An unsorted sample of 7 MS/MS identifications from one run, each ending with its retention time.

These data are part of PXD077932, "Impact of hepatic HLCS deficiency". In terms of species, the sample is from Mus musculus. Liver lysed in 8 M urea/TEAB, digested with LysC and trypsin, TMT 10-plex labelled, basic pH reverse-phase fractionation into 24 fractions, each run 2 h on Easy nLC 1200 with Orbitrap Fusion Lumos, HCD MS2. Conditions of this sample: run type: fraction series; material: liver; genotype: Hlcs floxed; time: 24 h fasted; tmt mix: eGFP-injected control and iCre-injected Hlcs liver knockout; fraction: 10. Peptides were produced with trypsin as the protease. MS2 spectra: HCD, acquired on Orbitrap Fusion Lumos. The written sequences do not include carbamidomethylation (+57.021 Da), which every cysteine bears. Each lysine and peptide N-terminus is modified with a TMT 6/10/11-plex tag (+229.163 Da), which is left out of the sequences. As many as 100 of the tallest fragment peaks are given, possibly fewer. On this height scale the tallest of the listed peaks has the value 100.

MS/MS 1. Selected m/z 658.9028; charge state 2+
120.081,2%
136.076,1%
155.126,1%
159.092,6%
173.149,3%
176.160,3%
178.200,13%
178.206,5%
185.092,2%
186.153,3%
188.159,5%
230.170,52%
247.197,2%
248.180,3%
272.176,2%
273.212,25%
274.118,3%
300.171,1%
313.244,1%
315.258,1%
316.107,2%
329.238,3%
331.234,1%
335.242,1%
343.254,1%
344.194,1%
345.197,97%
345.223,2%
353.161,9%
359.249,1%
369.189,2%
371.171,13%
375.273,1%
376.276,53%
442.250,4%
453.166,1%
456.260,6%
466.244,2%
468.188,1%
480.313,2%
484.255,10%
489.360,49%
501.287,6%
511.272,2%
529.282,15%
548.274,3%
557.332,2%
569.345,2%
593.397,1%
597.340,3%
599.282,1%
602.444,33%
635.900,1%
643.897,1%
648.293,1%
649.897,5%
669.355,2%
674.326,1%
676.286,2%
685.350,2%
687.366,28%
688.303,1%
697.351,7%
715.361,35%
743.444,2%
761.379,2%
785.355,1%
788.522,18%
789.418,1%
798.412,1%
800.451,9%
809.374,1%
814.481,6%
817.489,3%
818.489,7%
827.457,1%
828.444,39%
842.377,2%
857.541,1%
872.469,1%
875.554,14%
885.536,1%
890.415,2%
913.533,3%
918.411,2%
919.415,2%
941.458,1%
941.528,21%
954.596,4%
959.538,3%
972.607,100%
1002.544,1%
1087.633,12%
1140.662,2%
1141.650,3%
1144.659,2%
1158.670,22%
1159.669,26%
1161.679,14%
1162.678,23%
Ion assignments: y1 at 376.28, y2 at 489.36, y3 at 602.44, y4 at 788.52, y5 at 875.55, y6 at 972.61, b1 at 345.20, b2 at 442.25, b3 at 529.28, b4 at 715.36, b5 at 828.44, b6 at 941.53, y1-NH3 at 359.25, y5-H2O at 857.54, y6-H2O at 954.60, b3-H2O at 511.27, b4-H2O at 697.35, a3 at 501.29, a4 at 687.37, a5 at 800.45, a6 at 913.53, p-H2O 2+ at 649.90, internal PS at 185.09, internal WI-CO at 272.18, internal SW at 274.12, internal WI at 300.17, internal PSW-H2O at 353.16, internal PSW at 371.17, internal PSWI at 484.26, internal PSWII at 597.34, immonium W at 159.09, cleaved tag at 230.17
Call: DPSWIIK
Certainty: secure
Runners-up: nothing close
RT (min): 61.6

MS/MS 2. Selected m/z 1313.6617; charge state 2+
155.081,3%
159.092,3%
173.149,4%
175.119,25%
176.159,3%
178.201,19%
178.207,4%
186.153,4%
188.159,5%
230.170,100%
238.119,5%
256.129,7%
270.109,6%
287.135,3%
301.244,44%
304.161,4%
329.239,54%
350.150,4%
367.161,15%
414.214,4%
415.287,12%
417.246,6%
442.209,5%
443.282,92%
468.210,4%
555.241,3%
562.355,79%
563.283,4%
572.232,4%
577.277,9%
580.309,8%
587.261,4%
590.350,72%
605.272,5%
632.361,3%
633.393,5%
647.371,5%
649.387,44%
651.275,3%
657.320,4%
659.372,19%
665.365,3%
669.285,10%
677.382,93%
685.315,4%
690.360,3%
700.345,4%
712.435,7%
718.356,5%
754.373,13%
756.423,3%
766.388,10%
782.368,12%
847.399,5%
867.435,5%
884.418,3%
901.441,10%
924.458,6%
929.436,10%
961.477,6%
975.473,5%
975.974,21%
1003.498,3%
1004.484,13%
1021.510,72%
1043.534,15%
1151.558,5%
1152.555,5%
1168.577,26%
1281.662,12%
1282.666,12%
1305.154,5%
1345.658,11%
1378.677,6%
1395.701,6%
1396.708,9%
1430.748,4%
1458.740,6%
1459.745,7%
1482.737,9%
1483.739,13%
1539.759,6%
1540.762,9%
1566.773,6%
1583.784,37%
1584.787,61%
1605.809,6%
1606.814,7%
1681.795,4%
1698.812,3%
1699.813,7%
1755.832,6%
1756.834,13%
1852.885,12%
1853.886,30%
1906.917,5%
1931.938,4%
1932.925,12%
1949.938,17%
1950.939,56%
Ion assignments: y1 at 175.12, y2 at 304.16, y3 at 417.25, y4 at 580.31, y5 at 766.39, y6 at 867.44, y7 at 924.46, y8 at 1021.51, y9 at 1168.58, y10 at 1281.66, y11 at 1395.70, y12 at 1482.74, y13 at 1583.78, y14 at 1698.81, y15 at 1755.83, y16 at 1852.89, y17 at 1949.94, y17 2+ at 975.47, b1 at 329.24, b2 at 443.28, b3 at 590.35, b4 at 677.38, b8 at 1043.53, b11 at 1345.66, b12 at 1458.74, b13 at 1605.81, y2-NH3 at 287.14, y4-NH3 at 563.28, y8-H2O at 1003.50, y8-NH3 at 1004.48, y9-NH3 at 1151.56, y11-NH3 at 1378.68, y14-NH3 at 1681.80, y17-H2O at 1931.94, y17-NH3 at 1932.93, b4-H2O at 659.37, b5-H2O at 756.42, a1 at 301.24, a2 at 415.29, a3 at 562.36, a4 at 649.39, a12 at 1430.75, p-NH3 2+ at 1305.15, internal PG at 155.08, internal PGT-H2O at 238.12, internal PGT at 256.13, internal PGD at 270.11, internal WY at 350.15, internal PPGD at 367.16, internal PGTW at 442.21, internal PPGDT at 468.21, internal PPGDTS at 555.24, internal PGDTSN at 572.23, internal PGTWY at 605.27, internal PGTWYL at 718.36, immonium W at 159.09, cleaved tag at 230.17, y9-NH3 13C at 1152.56, y10 13C at 1282.67, y11 13C at 1396.71, b12 13C at 1459.75, y12 13C at 1483.74, y13 13C at 1584.79, b13 13C at 1606.81
Call: VNFSPPGDTSNLFPGTWYLER
Certainty: secure
Runners-up: nothing close
RT (min): 73.7

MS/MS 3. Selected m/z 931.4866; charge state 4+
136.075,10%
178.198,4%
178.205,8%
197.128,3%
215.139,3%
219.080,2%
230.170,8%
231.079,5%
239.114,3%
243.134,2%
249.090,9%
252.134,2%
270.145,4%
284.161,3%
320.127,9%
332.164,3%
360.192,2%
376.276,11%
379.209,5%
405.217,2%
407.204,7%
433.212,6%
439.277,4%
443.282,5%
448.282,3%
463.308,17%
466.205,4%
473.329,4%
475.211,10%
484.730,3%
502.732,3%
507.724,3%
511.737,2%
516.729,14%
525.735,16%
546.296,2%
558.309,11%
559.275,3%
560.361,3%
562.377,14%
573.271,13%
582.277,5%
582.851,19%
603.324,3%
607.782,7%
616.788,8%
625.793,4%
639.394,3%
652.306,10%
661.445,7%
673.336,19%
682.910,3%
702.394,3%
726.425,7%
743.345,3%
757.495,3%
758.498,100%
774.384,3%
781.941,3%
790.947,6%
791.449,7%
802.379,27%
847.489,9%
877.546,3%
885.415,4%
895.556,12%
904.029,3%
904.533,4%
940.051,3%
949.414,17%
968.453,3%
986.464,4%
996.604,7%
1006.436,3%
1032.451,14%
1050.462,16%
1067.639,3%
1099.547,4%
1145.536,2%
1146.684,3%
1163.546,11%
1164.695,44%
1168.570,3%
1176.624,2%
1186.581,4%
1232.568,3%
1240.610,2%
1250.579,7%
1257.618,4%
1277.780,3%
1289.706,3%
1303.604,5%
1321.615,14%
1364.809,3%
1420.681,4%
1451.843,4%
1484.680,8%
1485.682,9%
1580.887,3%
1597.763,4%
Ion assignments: y1 at 376.28, y2 at 463.31, y3 at 562.38, y4 at 661.45, y5 at 758.50, y6 at 895.56, y6 2+ at 448.28, y7 at 996.60, y8 at 1067.64, y9 at 1164.70, y9 2+ at 582.85, y10 at 1277.78, y10 2+ at 639.39, y11 at 1364.81, y11 2+ at 682.91, y12 at 1451.84, y12 2+ at 726.43, y13 at 1580.89, y13 2+ at 790.95, y14 2+ at 847.49, y15 2+ at 904.03, b3 at 443.28, b4 at 558.31, b5 at 673.34, b6 at 802.38, b7 at 949.41, b8 at 1050.46, b9 at 1163.55, b10 at 1250.58, b11 at 1321.62, b12 at 1484.68, b13 at 1597.76, y6-H2O at 877.55, y6-H2O 2+ at 439.28, y9-H2O at 1146.68, y13-H2O 2+ at 781.94, b7-CH4SO at 885.42, b8-CH4SO at 986.46, b8-H2O at 1032.45, b9-CH4SO at 1099.55, b9-H2O at 1145.54, b10-CH4SO at 1186.58, b10-H2O at 1232.57, b11-CH4SO at 1257.62, b11-H2O at 1303.60, b12-CH4SO at 1420.68, a6 at 774.38, internal PV at 197.13, internal TL at 215.14, internal M[Oxidation]A at 219.08, internal M[Oxidation]T-H2O at 231.08, internal TH at 239.11, internal LE at 243.13, internal M[Oxidation]T at 249.09, internal PAT-H2O at 252.13, internal PAT at 270.15, internal TM[Oxidation]A at 320.13, internal M[Oxidation]AL at 332.16, internal PATH at 407.20, internal ITM[Oxidation]A at 433.21, internal PATHPV at 603.32, immonium Y at 136.08, cleaved tag at 230.17, y13 2+ 13C at 791.45, y15 2+ 13C at 904.53, b12 13C at 1485.68
Call: GGVDDEM[Oxidation]TLSAYITM[Oxidation]ALLESSLPATHPVVSK
Certainty: secure
Runners-up: nothing close
RT (min): 79.2

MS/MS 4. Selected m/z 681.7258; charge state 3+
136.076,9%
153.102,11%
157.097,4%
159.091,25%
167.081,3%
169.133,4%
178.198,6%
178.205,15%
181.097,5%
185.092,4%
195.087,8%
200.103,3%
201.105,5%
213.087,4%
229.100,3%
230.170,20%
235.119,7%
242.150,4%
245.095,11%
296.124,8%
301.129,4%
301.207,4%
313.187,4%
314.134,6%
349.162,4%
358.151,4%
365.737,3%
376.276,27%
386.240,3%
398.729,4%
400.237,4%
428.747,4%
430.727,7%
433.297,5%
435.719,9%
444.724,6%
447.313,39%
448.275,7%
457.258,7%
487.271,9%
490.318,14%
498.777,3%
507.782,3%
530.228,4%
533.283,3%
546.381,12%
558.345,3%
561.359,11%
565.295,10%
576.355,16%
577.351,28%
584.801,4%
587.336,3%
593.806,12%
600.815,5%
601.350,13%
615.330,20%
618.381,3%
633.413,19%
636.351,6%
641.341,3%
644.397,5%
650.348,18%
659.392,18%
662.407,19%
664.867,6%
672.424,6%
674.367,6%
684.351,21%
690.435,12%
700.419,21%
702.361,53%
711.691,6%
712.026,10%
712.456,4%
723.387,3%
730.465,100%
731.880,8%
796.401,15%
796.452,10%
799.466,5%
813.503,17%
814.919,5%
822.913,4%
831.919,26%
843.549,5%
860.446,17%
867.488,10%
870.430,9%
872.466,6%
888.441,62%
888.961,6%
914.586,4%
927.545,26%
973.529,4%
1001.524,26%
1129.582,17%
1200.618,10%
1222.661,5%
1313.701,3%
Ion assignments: y1 at 376.28, y2 at 447.31, y3 at 546.38, y4 at 633.41, y5 at 730.47, y5 2+ at 365.74, y6 at 843.55, y7 at 914.59, b1 at 301.21, b3 at 487.27, b4 at 615.33, b5 at 702.36, b6 at 888.44, b7 at 1001.52, b8 at 1129.58, b9 at 1200.62, b10 at 1313.70, y5-H2O at 712.46, y10-H2O 2+ at 662.41, b5-H2O at 684.35, b6-H2O at 870.43, a4 at 587.34, a5 at 674.37, a6 at 860.45, a7 at 973.53, internal PS-CO at 157.10, internal PS-H2O at 167.08, internal PS at 185.09, internal QA at 200.10, internal IQ at 242.15, internal IQA at 313.19, immonium W at 159.09, cleaved tag at 230.17
Call: AGEQSWIQALPSVAK
Certainty: secure
Runners-up: nothing close
RT (min): 65.6

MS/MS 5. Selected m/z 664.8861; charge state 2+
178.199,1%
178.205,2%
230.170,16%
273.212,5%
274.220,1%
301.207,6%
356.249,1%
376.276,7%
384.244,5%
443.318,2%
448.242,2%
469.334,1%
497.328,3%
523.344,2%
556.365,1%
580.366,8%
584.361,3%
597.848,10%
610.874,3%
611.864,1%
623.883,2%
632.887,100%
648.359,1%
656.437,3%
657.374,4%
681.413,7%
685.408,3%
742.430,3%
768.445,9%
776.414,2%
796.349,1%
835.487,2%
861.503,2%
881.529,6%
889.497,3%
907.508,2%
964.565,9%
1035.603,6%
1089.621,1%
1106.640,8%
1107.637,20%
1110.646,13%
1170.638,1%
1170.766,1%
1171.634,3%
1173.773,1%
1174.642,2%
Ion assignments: y1 at 376.28, y2 at 523.34, y3 at 580.37, y4 at 681.41, y5 at 768.45, y6 at 881.53, b1 at 301.21, b2 at 448.24, b4 at 648.36, y7-CH4SO at 964.57, b2-CH4SO at 384.24, b3-CH4SO at 497.33, b4-CH4SO at 584.36, b5-CH4SO at 685.41, b6-CH4SO at 742.43, b7-CH4SO at 889.50, a1 at 273.21, p-CH4SO 2+ at 632.89, cleaved tag at 230.17
Call: AM[Oxidation]LSTGFK
Certainty: secure
Runners-up: nothing close
RT (min): 46.3

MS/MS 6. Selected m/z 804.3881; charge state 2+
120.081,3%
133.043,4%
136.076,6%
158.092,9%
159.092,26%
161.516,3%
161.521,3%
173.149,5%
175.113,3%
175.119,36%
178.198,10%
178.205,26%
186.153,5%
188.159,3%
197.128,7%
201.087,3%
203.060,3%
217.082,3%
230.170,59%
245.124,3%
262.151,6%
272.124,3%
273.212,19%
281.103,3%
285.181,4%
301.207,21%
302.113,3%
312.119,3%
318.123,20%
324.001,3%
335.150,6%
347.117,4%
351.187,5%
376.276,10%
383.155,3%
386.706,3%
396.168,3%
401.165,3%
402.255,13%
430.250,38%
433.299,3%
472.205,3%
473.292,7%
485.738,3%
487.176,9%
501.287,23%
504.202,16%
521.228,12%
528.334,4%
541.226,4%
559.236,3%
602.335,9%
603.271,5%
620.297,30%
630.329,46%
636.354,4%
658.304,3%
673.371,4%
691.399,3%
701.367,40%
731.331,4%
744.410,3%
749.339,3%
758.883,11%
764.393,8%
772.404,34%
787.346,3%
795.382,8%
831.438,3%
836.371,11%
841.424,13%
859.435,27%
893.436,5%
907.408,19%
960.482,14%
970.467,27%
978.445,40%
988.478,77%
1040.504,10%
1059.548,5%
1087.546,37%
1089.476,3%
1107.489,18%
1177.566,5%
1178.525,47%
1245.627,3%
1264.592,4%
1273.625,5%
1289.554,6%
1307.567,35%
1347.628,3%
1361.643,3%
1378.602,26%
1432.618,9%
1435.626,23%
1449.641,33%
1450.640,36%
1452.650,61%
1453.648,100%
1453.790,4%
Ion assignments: y1 at 175.12, y2 at 335.15, y3 at 521.23, y4 at 620.30, y5 at 749.34, y6 at 836.37, y7 at 907.41, y8 at 978.45, y9 at 1107.49, y10 at 1178.53, y11 at 1307.57, b1 at 301.21, b2 at 430.25, b3 at 501.29, b4 at 630.33, b5 at 701.37, b6 at 772.40, b7 at 859.44, b8 at 988.48, b9 at 1087.55, b10 at 1273.63, y1-NH3 at 158.09, y2-NH3 at 318.12, y3-NH3 at 504.20, y4-NH3 at 603.27, y5-H2O at 731.33, y9-H2O at 1089.48, y11-H2O at 1289.55, b7-H2O at 841.42, b8-H2O at 970.47, a1 at 273.21, a2 at 402.26, a3 at 473.29, a4 at 602.34, a5 at 673.37, a6 at 744.41, a7 at 831.44, a8 at 960.48, a9 at 1059.55, a10 at 1245.63, p-H2O 2+ at 795.38, internal EA at 201.09, internal SE at 217.08, internal AEA at 272.12, internal WC at 347.12, internal EAEA at 401.17, immonium C(cam) at 133.04, immonium W at 159.09, cleaved tag at 230.17
Call: AEAEAASEVWCR
Certainty: secure
Runners-up: nothing close
RT (min): 52.4

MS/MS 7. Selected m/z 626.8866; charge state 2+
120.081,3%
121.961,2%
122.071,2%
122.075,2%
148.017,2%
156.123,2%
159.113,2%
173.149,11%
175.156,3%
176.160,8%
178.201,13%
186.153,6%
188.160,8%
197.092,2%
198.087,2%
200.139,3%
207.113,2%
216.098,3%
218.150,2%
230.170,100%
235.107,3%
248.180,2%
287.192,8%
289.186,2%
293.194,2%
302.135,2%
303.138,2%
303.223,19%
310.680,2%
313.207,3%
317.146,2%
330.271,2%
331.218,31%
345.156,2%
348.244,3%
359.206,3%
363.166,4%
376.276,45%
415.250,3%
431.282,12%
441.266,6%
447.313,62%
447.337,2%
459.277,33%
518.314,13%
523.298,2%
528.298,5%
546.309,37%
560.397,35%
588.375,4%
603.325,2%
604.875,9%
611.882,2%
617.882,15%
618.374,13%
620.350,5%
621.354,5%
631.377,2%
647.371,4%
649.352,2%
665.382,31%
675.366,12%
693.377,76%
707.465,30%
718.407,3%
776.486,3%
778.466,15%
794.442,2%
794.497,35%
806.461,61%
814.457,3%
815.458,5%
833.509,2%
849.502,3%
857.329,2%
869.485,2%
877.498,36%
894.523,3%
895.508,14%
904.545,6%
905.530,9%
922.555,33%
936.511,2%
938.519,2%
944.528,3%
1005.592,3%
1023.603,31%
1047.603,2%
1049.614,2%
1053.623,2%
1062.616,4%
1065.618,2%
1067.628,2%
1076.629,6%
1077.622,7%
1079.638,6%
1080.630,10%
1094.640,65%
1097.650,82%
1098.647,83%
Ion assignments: y1 at 376.28, y2 at 447.31, y3 at 560.40, y4 at 707.47, y5 at 794.50, y6 at 922.56, b1 at 331.22, b2 at 459.28, b3 at 546.31, b4 at 693.38, b5 at 806.46, b6 at 877.50, y5-H2O at 776.49, y6-H2O at 904.55, y6-NH3 at 905.53, b2-H2O at 441.27, b3-H2O at 528.30, b4-H2O at 675.37, a1 at 303.22, a2 at 431.28, a3 at 518.31, a4 at 665.38, a5 at 778.47, a6 at 849.50, p-H2O 2+ at 617.88, p-NH3 2+ at 618.37, internal QS-H2O at 198.09, internal SF-CO at 207.11, internal QS at 216.10, internal SF at 235.11, internal QSF-H2O at 345.16, internal QSF at 363.17, immonium F at 120.08, cleaved tag at 230.17
Call: TQSFIAK
Certainty: secure
Runners-up: nothing close
RT (min): 44.9